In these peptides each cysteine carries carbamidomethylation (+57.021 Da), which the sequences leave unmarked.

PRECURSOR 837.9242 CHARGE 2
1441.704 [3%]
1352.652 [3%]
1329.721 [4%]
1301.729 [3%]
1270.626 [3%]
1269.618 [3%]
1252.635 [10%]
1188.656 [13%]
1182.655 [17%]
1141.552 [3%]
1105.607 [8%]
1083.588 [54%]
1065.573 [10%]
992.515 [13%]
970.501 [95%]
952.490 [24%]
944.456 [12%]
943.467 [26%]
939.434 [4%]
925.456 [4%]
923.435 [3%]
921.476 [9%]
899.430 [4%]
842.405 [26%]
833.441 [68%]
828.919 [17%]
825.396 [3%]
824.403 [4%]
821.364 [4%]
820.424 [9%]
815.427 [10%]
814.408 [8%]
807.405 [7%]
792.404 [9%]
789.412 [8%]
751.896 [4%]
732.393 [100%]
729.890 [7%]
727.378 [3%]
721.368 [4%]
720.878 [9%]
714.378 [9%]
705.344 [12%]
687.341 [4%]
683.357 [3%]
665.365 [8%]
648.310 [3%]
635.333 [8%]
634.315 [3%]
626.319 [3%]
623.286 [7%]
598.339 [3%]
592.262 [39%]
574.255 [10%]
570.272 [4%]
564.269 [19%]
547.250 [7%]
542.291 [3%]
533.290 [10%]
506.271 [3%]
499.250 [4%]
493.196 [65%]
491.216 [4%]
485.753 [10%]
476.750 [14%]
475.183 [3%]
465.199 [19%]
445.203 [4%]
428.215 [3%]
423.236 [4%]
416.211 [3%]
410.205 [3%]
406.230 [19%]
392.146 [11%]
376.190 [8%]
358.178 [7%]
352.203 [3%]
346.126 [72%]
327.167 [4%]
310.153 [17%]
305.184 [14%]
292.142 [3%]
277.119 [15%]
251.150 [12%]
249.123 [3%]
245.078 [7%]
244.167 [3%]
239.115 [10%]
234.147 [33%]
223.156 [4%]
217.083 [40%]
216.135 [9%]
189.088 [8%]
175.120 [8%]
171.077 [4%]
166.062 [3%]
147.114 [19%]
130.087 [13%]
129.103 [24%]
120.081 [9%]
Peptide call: TDEFVIHTPTQTASK
Confidence: firm, 99%
Error: +4.6 ppm
Explained intensity: 83%
Bonds covered: 13 of 14
Observed mass: 1673.834 Da
Identified fragments: y7+ (732.393), y9+ (970.501), b3+ (346.126), y8+ (833.441), b4+ (493.196), y10+ (1083.588), b2+ (217.083), b5+ (592.262), y2+ (234.147), b8+ (943.467), b7+ (842.405), y1-H2O+ (129.103), y9-H2O+ (952.490), y1+ (147.114), a5+ (564.269), y4+ (406.230), a4+ (465.199), y11+ (1182.655), p-H2O++ (828.919), internal EF (277.119), y3+ (305.184), y9-H2O++ (476.750), y1-NH3+ (130.087), internal IH (251.150), b6+ (705.344), internal DEF (392.146), y10-H2O+ (1065.573), y8-H2O+ (815.427), b5-H2O+ (574.255), y9++ (485.753), internal HT (239.115), y10-H2O++ (533.290), imm F (120.081), y7-H2O+ (714.378), y13-H2O++ (720.878), y2-H2O+ (216.135), y12++ (665.365), internal EFV (376.190), a2+ (189.088), a7+ (814.408), y6+ (635.333), y13++ (729.890), internal EFV-H2O (358.178), internal DE (245.078), internal PTQTA (499.250), internal DEFV (491.216), internal PTQ (327.167), y13-NH3++ (721.368), b8-H2O+ (925.456), b7-H2O+ (824.403), b6-H2O+ (687.341), internal IH-CO (223.156), y12+ (1329.721), y10++ (542.291), b13+ (1441.704), internal TPTQ (428.215), b12-H2O+ (1352.652), b4-H2O+ (475.183), internal EF-CO (249.123), b11+ M+1 (1270.626), b11+ (1269.618), b10+ (1141.552)

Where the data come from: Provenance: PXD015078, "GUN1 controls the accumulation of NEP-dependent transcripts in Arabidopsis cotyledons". The biological material was derived from Arabidopsis thaliana. Proteolytic enzyme: trypsin. Acquisition instrument: Q Exactive.